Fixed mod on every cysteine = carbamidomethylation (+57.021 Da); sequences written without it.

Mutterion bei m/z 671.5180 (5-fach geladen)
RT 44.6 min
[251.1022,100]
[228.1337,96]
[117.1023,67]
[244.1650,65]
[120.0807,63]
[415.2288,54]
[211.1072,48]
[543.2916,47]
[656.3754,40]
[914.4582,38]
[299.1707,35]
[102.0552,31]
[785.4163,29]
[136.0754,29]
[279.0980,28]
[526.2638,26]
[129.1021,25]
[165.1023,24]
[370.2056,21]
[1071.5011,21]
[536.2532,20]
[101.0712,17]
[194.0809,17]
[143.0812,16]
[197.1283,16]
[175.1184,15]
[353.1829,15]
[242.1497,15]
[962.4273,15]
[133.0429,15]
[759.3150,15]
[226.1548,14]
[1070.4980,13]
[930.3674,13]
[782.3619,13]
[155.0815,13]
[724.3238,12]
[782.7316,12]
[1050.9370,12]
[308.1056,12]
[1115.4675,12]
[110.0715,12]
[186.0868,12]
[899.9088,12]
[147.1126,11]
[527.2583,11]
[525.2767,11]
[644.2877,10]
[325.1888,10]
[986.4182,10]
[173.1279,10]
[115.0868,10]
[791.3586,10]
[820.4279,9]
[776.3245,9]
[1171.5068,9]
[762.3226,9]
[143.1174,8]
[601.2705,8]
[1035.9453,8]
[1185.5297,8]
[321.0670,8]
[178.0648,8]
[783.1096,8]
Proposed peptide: VQAAVGPMTESLGEGQGQAAKDYIEELQGNPK with a calcium ion in place of two protons (+37.947 Da) (unlocalised) 40%
Observed mass: 3352.554 Da
Labelled peaks: {"immonium Q": 101.0712, "immonium E": 102.0552, "internal AA-CO": 115.0868, "y(1)-H2O": 129.1021, "immonium Y": 136.0754, "internal AA": 143.0812, "y(1)": 147.1126, "internal GP": 155.0815, "internal GQ": 186.0868, "b(2)-NH3": 211.1072, "y(2)-H2O": 226.1548, "b(2)": 228.1337, "internal LQ": 242.1497, "y(2)": 244.1650, "internal DY-CO": 251.1022, "internal DY": 279.0980, "b(3)": 299.1707, "internal AVGP": 325.1888, "b(4)-NH3": 353.1829, "b(4)": 370.2056, "y(4)": 415.2288, "y(5)-NH3": 526.2638, "y(5)": 543.2916, "y(6)": 656.3754, "y(7)": 785.4163, "y(8)": 914.4582, "y(27)+++": 962.4273, "b(11)": 1071.5011, "y(22)++": 1185.5297}

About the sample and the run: The analysed material came from Salmo salar. The peptides come from proteins digested with trypsin. Data were collected with HCD fragmentation on Q Exactive.